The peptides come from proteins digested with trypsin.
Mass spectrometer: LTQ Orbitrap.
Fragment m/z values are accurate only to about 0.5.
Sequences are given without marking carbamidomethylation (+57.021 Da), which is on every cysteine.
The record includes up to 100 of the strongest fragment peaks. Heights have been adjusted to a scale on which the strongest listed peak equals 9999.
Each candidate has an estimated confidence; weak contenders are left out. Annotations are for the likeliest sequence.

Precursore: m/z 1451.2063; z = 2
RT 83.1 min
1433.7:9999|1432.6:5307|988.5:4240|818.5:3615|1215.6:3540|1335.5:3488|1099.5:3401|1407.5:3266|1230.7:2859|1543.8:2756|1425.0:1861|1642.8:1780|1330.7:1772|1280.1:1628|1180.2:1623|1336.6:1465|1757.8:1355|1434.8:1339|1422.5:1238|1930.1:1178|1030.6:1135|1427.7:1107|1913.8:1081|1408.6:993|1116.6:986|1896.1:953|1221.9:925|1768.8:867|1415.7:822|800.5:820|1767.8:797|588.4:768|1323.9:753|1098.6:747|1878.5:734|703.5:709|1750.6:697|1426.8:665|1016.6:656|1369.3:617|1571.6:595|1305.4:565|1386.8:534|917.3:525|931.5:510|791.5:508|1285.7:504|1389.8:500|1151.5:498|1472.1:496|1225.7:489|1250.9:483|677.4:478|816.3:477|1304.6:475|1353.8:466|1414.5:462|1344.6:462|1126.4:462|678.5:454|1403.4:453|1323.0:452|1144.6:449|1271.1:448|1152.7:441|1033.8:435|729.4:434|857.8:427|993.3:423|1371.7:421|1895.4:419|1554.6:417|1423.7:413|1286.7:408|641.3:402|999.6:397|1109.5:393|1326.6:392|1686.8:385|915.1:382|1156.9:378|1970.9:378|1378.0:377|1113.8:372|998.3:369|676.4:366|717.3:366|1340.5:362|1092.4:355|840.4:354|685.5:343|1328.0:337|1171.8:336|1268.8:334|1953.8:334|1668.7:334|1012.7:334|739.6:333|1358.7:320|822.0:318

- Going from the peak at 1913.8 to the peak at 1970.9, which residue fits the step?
  The gap is 57.1, which matches glycine (G), residue mass 57.0.

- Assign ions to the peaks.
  {"y5+": 588.4, "y6-H2O+": 685.5, "y6+": 703.5, "y7-H2O+": 800.5, "y7+": 818.5, "y15++": 822.0, "b10-H2O+": 840.4, "y8+": 931.5, "y9+": 988.5, "y10-H2O+": 1098.6, "y10-NH3+": 1099.5, "y10+": 1116.6, "b13+": 1144.6, "y23++": 1151.5, "y24++": 1180.2, "y11+": 1215.6, "y25++": 1230.7, "y26++": 1280.1, "y12+": 1330.7, "b15+": 1358.7, "y13-H2O+": 1426.8, "y13-NH3+": 1427.7, "y14+": 1543.8, "b17-NH3+": 1554.6, "y15+": 1642.8, "b18-H2O+": 1668.7, "b18+": 1686.8, "y16+": 1757.8, "b19-H2O+": 1767.8, "b20+": 1913.8, "b21+": 1970.9}

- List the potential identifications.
  QTIVTGGGSGNGDDVVNDVQGIDDVQTIK (almost certain)

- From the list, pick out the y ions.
  y5, y6, y7, y8, y9, y10, y11, y12, y14, y15, y16, y23, y24, y25 and y26.

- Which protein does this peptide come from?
  Ribonuclease P/MRP protein subunit RPP1 (RPP1, P38786), residues 245 to 273.